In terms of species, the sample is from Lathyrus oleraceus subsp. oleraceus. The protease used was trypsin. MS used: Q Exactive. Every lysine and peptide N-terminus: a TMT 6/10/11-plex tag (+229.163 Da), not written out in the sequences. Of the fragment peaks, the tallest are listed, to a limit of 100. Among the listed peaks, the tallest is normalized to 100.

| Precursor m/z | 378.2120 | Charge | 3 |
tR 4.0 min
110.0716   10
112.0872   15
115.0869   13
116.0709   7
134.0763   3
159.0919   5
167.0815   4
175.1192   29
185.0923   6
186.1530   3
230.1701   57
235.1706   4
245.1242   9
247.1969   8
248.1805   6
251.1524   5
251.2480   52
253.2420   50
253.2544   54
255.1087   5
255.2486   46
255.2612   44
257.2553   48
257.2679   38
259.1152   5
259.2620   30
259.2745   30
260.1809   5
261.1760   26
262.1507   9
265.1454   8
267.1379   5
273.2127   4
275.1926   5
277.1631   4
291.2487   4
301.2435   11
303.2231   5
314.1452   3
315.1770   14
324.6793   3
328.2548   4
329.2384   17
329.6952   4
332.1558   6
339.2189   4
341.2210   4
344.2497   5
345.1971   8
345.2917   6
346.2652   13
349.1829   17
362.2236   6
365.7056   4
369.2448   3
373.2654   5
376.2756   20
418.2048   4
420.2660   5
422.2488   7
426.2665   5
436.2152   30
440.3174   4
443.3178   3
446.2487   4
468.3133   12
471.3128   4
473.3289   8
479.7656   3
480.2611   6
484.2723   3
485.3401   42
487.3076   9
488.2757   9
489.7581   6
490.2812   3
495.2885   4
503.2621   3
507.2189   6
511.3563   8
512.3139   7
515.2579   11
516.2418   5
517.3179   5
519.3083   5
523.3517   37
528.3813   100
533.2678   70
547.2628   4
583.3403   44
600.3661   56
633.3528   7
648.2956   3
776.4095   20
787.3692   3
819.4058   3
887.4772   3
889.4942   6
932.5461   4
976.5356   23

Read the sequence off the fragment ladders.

The precursor's neutral mass is 1131.614 Da, given m/z 378.2120 and charge 3+.

y series, read from the C-terminus, starting from water plus a proton (19.018):
y1 175.1192: +156.1014 = R
y2 262.1507: +87.0315 = S
y3 349.1829: +87.0322 = S
y4 436.2152: +87.0323 = S
y5 533.2678: +97.0526 = P
y6 648.2956: +115.0278 = D
From the last y ion up to MH+: 484.33 = perhaps R + V, after taking off the terminal +229.16 (order unknown)

b ladder, read from the N-terminal end, beginning with a proton (1.007):
b1 329.2384: +328.2311 = V with the terminal +229.16
b2 485.3401: +156.1017 = R
b3 600.3661: +115.0260 = D

VRDPSSSR, calculated mass 1131.620 Da, is the peptide that was matched.

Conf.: 90%
Fragment matches: 112.09 is R-NH3 immonium, 175.12 is y1, 230.17 is intact tag, 245.12 is y2-NH3, 262.15 is y2, 267.14 is y5++, 301.24 is a1, 329.24 is b1, 332.16 is y3-NH3, 349.18 is y3, 418.20 is y4-H2O, 436.22 is y4, 468.31 is b2-NH3, 479.77 is b7++, 485.34 is b2, 515.26 is y5-H2O, 516.24 is y5-NH3, 533.27 is y5, 583.34 is b3-NH3, 600.37 is b3, 648.30 is y6, 787.37 is y7-NH3